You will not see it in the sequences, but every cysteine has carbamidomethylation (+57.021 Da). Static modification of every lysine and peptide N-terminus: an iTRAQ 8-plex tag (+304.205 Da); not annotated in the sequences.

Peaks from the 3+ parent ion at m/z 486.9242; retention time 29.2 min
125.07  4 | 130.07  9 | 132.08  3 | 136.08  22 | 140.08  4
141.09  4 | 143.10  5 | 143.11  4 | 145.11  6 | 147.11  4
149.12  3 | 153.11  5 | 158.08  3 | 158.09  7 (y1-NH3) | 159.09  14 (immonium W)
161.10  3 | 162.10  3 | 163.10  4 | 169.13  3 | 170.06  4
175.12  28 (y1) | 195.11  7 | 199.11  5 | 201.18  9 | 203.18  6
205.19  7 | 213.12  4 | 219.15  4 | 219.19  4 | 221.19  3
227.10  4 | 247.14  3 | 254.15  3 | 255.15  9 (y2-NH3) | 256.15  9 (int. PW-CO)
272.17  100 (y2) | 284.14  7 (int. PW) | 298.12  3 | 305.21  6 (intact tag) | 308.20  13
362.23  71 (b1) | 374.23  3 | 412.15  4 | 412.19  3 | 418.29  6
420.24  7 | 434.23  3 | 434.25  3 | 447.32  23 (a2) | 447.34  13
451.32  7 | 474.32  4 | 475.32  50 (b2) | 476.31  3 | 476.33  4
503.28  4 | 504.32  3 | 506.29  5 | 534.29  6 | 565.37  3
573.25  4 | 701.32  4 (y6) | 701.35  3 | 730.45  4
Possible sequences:
1. GLPWQGEDPR, 99%
Mods: only the fixed ones
Formula: C58[13C]7H99N18[15N]O19
Calculated monoisotopic mass: 1457.7570 Da
Matched intensity: 56%
Bonds covered: 5 of 9
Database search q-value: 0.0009
Protein match: Myosin IXB (MYO9B, A0ABI8A481)
Observed mass: 1457.751 Da
Order not fixed by the main ion series: P3-W4, Q5-D8

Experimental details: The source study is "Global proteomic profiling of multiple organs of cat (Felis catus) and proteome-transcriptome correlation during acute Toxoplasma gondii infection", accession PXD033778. The sample was sourced from Felis catus. Sample conditions: time: 7 days post-infection. The protease used was trypsin. What were the spectra measured on? TripleTOF 5600.